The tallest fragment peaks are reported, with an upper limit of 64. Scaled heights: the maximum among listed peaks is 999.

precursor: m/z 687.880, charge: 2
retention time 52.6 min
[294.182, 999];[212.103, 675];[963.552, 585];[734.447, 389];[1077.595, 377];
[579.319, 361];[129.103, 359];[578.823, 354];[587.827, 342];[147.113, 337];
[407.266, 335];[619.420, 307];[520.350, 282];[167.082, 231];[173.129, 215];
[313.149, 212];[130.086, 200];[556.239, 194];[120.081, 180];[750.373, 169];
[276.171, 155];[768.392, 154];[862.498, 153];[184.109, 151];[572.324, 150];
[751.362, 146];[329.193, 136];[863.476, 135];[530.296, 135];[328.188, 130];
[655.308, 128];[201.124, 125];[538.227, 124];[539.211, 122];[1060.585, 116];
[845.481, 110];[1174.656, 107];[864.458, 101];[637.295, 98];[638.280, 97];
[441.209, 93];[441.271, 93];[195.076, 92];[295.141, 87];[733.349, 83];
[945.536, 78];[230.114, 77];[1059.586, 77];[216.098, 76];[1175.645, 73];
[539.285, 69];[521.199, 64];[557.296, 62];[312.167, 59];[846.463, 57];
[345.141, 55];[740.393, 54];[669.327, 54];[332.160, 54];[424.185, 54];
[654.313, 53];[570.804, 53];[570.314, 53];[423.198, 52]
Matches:
1. LSPNTQDVLIFK: 0.90
Elemental formula: C63H103N15O19 | Cleavages seen: 10 of 11 | From protein: N-acetylgalactosamine kinase (GALK2, Q01415) | Location: 316-327 | Organism: Homo sapiens | Neutral mass: 1373.745 Da | Residues whose order the peaks leave open: L1-S2
Fragment annotation:
120.08  F immonium
129.10  y1-18
130.09  y1-17
147.11  y1
173.13  a2
184.11  int PN-28
201.12  b2
212.10  int PN
216.10  int NT
230.11  int TQ
276.17  y2-18
294.18  y2
295.14  int PNT-18
313.15  int PNT
328.19  int DVL
345.14  int TQD
407.27  y3
441.21  int PNTQ
441.27  int DVLI
520.35  y4
530.30  y9-18(2+)
556.24  int PNTQD
578.82  y10-18(2+)
579.32  y10-17(2+)
587.83  y10(2+)
619.42  y5
655.31  int PNTQDV
734.45  y6
845.48  y7-17
862.50  y7
945.54  y8-18
963.55  y8
1059.59  y9-18
1077.60  y9
1174.66  y10

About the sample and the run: The sample was prepared from Homo sapiens. Fragmentation: HCD.